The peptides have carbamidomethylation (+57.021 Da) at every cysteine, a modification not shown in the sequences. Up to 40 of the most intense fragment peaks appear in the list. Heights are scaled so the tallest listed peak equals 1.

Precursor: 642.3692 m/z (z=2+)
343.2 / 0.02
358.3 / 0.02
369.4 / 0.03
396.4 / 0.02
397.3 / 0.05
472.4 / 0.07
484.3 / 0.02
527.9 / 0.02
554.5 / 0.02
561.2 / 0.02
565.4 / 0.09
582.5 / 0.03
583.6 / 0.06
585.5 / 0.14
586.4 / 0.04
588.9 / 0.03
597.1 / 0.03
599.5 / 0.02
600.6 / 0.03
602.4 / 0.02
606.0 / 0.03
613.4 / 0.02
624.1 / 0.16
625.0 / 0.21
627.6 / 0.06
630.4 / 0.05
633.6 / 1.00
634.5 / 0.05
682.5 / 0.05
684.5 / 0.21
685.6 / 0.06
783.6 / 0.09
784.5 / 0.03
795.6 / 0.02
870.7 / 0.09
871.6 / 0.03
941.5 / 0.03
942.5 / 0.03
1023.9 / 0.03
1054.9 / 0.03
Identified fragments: y3 = 358.3 | b4-H2O = 396.4 | b4-NH3 = 397.3 | y4 = 472.4 | b6-H2O = 582.5 | y5 = 585.5 | y5 13C = 586.4 | b6 = 600.6 | p-H2O++ = 633.6 | b7-NH3 = 682.5 | y6 = 684.5 | y6 13C = 685.6 | y7 = 783.6 | y7 13C = 784.5 | b8-NH3 = 795.6 | y8 = 870.7 | y8 13C = 871.6 | y10 = 1054.9
Match: QTLASVVINNPK
Certainty: very strong, 99%
Also possible: none close
Formula: C56H98N16O18 | Calculated monoisotopic mass: 1282.7245 Da | Error: -0.5 ppm | Cleavages seen: 7 of 11 | Protein: Uncharacterized protein (ACA1_282450, L8H7I2) | Position in protein: 154-165

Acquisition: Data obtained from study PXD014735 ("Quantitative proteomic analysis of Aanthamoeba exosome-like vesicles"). The sample is from Acanthamoeba castellanii. EVs isolated from cell-free PYG culture medium by centrifugation and exosome isolation reagent; 10 µg protein reduced, alkylated, trypsin digested in solution, desalted; nanoLC-LTQ-Orbitrap, CID, label-free. Recorded for this sample: strain: ATCC 30010; material: extracellular vesicles from culture supernatant; medium: PYG medium (proteose peptone yeast extract glucose); extract: exosome-like vesicle protein, trypsin digest, desalted. Digestion protease: trypsin. The fragmentation method was CID, and the measurements were made on LTQ Orbitrap. Fragments were measured at unit resolution, so match them within 0.5 m/z.